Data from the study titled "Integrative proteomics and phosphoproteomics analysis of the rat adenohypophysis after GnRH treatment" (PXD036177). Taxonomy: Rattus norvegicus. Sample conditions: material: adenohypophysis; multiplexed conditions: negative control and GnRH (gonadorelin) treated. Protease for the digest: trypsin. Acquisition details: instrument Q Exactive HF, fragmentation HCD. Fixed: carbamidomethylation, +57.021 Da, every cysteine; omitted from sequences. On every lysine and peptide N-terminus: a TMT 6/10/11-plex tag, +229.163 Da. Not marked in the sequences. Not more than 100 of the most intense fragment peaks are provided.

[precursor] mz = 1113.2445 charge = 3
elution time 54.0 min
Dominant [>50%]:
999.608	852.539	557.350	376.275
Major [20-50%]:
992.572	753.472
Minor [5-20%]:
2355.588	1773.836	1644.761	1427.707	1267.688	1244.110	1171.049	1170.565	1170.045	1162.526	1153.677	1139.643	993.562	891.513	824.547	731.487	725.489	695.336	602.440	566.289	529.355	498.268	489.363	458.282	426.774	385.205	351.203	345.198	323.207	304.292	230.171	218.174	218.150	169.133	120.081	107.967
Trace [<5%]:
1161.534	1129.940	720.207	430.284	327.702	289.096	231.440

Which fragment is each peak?
376.28 y1 +K
489.36 y2 +L
602.44 y3 +L
731.49 y4 +E
891.51 y5 +C
992.57 y6 +T
1139.64 y7 +F
1267.69 y8 +Q
1427.71 y9 +C
1644.76 y11 +GC
1773.84 y12 +E
1170.05 y18²⁺
345.20 b1 +D
458.28 b2 +L
557.35 b3 +V
753.47 b5 +PV
852.54 b6 +V
999.61 b7 +F
1153.68 b9 +PG
1161.53 y18-NH3²⁺
430.28 a2
529.36 a3
824.55 a6
289.10 CQ internal
351.20 PGPV internal
566.29 PGPVSQ internal
120.08 imm F
230.17 intact tag

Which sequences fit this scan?
  DLVPVVFPGPVSQEGCCQFTCELLK, 99%

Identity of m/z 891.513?
The signal at m/z 891.513 corresponds to y5, namely the last 5 residues (CELLK), charge 1+.

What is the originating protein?
MAD2L1 binding protein (Mad2l1bp, A6JIT6), residues 57 to 81.

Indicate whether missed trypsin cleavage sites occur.
No missed sites.

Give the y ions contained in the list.
y1, y2, y3, y4, y5, y6, y7, y8, y9, y11, y12 and y18.